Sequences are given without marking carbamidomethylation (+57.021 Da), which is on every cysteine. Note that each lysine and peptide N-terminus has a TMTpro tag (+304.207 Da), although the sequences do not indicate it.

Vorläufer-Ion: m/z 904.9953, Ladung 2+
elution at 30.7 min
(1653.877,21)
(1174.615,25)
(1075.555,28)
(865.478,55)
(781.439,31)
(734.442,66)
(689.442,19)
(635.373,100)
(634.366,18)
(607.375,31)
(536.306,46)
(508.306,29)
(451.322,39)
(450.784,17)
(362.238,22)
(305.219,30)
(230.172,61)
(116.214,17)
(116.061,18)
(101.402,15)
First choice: GSSVVMYSNEK
Confidence: 0.99
Other candidates: none close
Elemental formula: C66[13C]14H131N15[15N]4O25S; Theoretical neutral mass: 1807.9635 Da; Precursor error: +6.9 ppm; Bond coverage: 7 of 10; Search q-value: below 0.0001; Taxon: Mus musculus; Measured neutral mass: 1807.976 Da; Order not shown by the fragments: S8-E10
Labelled peaks: y(1) +K = 451.322 | y(4) +SNE = 781.439 | y(6) +MY = 1075.555 | y(7) +V = 1174.615 | b(1) +G = 362.238 | b(3) +SS = 536.306 | b(4) +V = 635.373 | b(5) +V = 734.442 | b(6) +M = 865.478 | a(3) = 508.306 | a(4) = 607.375

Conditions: Sample source (organism): Mus musculus. Recorded for this sample: material: medial prefrontal cortex. Digestion protease: trypsin. MS used: Orbitrap Fusion Lumos.